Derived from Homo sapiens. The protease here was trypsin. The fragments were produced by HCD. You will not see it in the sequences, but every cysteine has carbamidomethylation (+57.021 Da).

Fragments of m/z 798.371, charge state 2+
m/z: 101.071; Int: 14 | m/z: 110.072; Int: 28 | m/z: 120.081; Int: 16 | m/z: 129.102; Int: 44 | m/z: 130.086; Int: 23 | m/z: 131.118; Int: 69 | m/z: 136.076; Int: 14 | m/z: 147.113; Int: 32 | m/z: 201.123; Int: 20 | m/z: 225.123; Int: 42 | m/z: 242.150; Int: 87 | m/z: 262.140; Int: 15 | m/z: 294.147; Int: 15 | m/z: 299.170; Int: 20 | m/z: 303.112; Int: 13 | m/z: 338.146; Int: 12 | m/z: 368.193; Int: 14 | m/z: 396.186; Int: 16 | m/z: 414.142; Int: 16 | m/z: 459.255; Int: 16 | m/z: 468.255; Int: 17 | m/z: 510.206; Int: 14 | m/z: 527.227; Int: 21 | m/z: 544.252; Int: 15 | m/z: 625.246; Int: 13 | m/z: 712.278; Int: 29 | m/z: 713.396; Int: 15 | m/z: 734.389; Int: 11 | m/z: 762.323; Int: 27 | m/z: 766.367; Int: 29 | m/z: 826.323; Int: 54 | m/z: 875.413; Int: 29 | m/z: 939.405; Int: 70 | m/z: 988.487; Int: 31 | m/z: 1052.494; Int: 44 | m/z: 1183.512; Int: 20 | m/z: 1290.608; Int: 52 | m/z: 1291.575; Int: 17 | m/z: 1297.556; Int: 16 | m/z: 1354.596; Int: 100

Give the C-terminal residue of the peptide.
K (lysine).

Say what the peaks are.
147.113 y1+ +K | 262.140 y2+ +D | 625.246 y5+ +SM[Oxidation]E | 712.278 y6+ +S | 826.323 y7+ +N | 939.405 y8+ +L | 1052.494 y9+ +L | 1297.556 y11+ +NM | 1354.596 y12+ +G | 242.150 b2+ +LQ | 299.170 b3+ +G | 544.252 b5+ +NM | 129.102 y1-H2O+ | 130.086 y1-NH3+ | 762.323 y7-CH4SO+ | 875.413 y8-CH4SO+ | 988.487 y9-CH4SO+ | 225.123 b2-NH3+ | 396.186 b4-NH3+ | 527.227 b5-NH3+ | 766.367 prec-CH4SO++ | 303.112 internal GNM | 101.071 imm. Q

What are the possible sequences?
{"LQGNMLLNSSM[Oxidation]EDK": 0.99}

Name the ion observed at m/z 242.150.
The ion b2+ accounts for m/z 242.150: the first 2 residues (LQ), charge 1+.